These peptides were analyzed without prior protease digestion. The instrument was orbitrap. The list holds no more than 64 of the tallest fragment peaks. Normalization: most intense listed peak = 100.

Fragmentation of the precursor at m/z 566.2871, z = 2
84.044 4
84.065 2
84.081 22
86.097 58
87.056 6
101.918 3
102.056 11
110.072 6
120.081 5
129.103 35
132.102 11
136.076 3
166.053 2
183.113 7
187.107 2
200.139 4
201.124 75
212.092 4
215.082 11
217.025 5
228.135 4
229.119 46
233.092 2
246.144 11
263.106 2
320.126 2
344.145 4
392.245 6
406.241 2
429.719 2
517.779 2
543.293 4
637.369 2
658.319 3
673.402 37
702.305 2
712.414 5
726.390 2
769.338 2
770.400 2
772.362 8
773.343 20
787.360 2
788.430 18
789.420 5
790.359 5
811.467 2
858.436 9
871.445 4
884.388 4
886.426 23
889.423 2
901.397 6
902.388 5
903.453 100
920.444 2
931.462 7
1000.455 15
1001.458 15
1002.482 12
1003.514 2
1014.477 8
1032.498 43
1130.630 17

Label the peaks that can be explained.
903.453 = y8 | 201.124 = a2 | 86.097 = Imm-L/I | 229.119 = b2 | 1032.498 = y9 | 673.402 = y6 | 886.426 = b8 | 773.343 = b7 | 788.430 = y7 | 102.056 = Imm-E | 246.144 = y2 | 132.102 = y1 | 858.436 = a8 | 1014.477 = y9-H2O | 87.056 = Imm-N | 84.044 = Imm-E-H2O | 344.145 = b3 | 228.135 = y2-H2O | 702.305 = b6

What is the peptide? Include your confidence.
* VEDDSRALNI: firm